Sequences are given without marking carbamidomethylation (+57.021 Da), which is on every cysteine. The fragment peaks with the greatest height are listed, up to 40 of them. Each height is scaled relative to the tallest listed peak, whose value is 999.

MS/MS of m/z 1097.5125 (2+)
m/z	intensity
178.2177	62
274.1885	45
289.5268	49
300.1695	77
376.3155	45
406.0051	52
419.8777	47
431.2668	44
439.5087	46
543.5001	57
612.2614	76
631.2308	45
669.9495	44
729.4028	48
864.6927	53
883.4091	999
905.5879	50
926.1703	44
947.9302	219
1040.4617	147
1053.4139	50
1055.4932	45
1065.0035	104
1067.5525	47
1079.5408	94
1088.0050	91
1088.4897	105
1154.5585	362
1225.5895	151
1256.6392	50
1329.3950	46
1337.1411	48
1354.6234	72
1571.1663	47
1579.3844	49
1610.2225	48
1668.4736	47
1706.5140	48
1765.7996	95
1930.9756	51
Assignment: LWEPADQEAPSTTEYSEIK 90%
Modifications: none
Chemical formula: C97H144N22O36
Monoisotopic mass: 2193.0114 Da
Mass error: -0.4 ppm
Intensity explained: 59%
Backbone bonds with an ion: 5 of 18
Measured neutral mass: 2193.010 Da
Stretches of unproven order: L1-W2, P4-Q7, P10-K19
Fragment matches:
- 883.4091: y16^2
- 1154.5585: y10
- 947.9302: y17^2
- 1225.5895: y11
- 1040.4617: b9
- 1088.4897: prec-18^2
- 1765.7996: y16
- 300.1695: b2
- 612.2614: internal PADQEA
- 1354.6234: y12

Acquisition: Conditions of this sample: run type: standard. Which fragmentation method? HCD. The sample consists of synthetic peptides.